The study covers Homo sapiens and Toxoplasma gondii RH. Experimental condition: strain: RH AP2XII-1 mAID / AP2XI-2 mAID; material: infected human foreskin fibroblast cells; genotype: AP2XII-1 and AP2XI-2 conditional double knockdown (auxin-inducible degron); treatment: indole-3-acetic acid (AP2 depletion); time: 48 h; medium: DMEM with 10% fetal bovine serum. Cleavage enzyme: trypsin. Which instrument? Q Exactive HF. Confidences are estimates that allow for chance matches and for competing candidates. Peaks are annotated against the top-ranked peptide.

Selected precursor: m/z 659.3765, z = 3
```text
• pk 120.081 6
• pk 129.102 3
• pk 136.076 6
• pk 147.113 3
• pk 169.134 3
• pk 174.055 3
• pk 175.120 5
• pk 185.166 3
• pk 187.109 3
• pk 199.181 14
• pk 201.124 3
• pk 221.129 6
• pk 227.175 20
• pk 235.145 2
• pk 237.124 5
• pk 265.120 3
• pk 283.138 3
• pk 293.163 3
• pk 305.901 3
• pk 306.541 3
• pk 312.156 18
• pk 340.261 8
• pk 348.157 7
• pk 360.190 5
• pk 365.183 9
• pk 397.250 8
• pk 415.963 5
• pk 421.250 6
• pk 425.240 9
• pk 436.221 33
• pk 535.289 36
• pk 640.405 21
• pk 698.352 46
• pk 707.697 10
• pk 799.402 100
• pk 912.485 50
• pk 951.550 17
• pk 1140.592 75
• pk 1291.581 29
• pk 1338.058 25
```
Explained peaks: 799.40 (y6), 1140.59 (y9), 912.49 (y7), 698.35 (y5), 535.29 (y4), 436.22 (y3), 640.41 (b6), 227.18 (b2), 312.16 (internal PVD), 951.55 (b9), 199.18 (a2), 365.18 (y2), 425.24 (internal PVDI), 340.26 (b3), 348.16 (y2-NH3), 136.08 (Imm-Y), 237.12 (internal TY-CO), 129.10 (y1-H2O), 147.11 (y1), 187.11 (internal VS), 265.12 (internal TY)
Match: LLIVSNPVDILTYVAW(+31.99)K, leaning; LIIVSNPVDILTYVAW(+31.99)K, doubtful
Observed mass: 1975.108 Da